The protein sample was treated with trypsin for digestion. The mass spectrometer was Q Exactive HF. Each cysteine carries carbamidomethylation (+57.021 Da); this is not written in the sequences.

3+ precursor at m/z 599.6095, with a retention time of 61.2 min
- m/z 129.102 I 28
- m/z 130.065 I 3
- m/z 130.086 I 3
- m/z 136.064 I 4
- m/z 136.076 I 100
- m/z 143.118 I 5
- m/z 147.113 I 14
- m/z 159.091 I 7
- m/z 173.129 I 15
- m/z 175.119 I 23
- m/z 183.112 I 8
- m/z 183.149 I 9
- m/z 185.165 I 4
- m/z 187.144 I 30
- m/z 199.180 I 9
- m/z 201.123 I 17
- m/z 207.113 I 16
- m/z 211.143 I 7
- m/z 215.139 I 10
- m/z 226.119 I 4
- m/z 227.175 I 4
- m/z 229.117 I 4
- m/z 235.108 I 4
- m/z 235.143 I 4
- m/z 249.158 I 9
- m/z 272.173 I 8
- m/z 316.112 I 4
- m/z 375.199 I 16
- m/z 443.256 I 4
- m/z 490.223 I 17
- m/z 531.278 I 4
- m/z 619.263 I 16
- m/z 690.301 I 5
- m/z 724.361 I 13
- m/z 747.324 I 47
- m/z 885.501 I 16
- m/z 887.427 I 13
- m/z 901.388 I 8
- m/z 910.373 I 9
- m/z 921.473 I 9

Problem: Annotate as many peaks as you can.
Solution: 175.12 [y1 +R]; 375.20 [y3 +AE]; 490.22 [y4 +D]; 619.26 [y5 +E]; 690.30 [y6 +A]; 747.32 [y7 +G]; 910.37 [y8 +Y]; 724.36 [b6]; 887.43 [b7 +Y]; 316.11 [int(AED)]; 136.08 [immonium Y]

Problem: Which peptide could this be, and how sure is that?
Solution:
1. KYGLFDYYGAEDAER (firm)

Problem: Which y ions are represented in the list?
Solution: y1, y3, y4, y5, y6, y7 and y8.

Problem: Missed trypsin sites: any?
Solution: The peptide has 1, after K1.

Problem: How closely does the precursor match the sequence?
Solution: Calculated m/z: 599.6091; error: +0.7 ppm.